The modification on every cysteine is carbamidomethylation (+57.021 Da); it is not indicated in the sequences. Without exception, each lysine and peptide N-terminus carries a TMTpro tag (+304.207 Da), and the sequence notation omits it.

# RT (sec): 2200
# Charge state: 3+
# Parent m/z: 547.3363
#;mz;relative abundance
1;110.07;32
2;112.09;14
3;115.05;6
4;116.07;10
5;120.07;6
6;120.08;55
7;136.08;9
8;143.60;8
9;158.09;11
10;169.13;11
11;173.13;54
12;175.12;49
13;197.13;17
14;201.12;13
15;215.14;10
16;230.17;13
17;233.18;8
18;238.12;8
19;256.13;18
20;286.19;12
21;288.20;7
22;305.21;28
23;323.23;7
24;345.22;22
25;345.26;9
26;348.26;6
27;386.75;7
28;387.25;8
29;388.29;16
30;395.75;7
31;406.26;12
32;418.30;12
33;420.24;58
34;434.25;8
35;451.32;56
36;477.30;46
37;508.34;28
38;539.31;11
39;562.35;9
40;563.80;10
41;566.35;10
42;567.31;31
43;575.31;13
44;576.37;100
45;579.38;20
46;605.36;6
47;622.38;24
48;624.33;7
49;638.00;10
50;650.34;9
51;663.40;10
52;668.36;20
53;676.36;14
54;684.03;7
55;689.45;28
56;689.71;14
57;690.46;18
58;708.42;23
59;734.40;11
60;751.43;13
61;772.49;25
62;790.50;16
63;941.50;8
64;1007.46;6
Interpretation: TAVITVENGK
Confidence: high
Next best: n/a
Mods: only the fixed ones
Formula: C60[13C]14H128N14[15N]4O22
Calculated monoisotopic mass: 1638.9802 Da
From protein: Kynurenine/alpha-aminoadipate aminotransferase, mitochondrial (AADAT, Q8N5Z0)
Organism: Homo sapiens
Measured neutral mass: 1638.987 Da
Order not shown by the fragments: none
Assigned peaks: tag ion at 305.21, b1 at 406.26, y1 at 451.32, b2 at 477.30, y2 at 508.34, b3 at 576.37, y3-NH3 at 605.36, y3 at 622.38, b4 at 689.45, y4-NH3 at 734.40, y4 at 751.43, b5-H2O at 772.49, b5 at 790.50

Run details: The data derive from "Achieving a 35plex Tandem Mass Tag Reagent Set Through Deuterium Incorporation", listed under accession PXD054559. Biological source: Homo sapiens. Sample conditions: material: cells. Digestion enzyme: trypsin. Frag. method: HCD.